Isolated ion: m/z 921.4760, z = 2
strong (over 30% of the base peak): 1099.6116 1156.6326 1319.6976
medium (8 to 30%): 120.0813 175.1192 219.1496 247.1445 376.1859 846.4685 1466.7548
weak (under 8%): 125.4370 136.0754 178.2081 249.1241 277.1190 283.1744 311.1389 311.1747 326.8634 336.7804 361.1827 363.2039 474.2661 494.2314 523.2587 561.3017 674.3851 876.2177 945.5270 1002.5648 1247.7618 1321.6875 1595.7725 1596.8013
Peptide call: FVEFYGPGVTALSIADR
Match confidence: 99%
Next best: none close
Mods: none | Formula: C86H128N20O25 | Calculated monoisotopic mass: 1840.9359 Da | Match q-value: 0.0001 | Protein: Cytoplasmic aconitate hydratase (LOC113491646, A0A7E5V8A9) | Organism: Trichoplusia ni | Observed mass: 1840.937 Da
Identified fragments:
mz,ion
175.1192,y1
361.1827,y3
474.2661,y4
561.3017,y5
674.3851,y6
846.4685,y8
945.5270,y9
1002.5648,y10
1099.6116,y11
1156.6326,y12
1319.6976,y13
1466.7548,y14
247.1445,b2
376.1859,b3
523.2587,b4
219.1496,a2
249.1241,EF-28 internal
277.1190,EF internal
311.1389,FY internal
120.0813,imm. F
136.0754,imm. Y

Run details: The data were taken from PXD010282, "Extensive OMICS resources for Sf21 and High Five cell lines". Species listed for the study: Spodoptera frugiperda and Trichoplusia ni. enzyme=trypsin. Note that fragments of known charge are reported as if singly charged.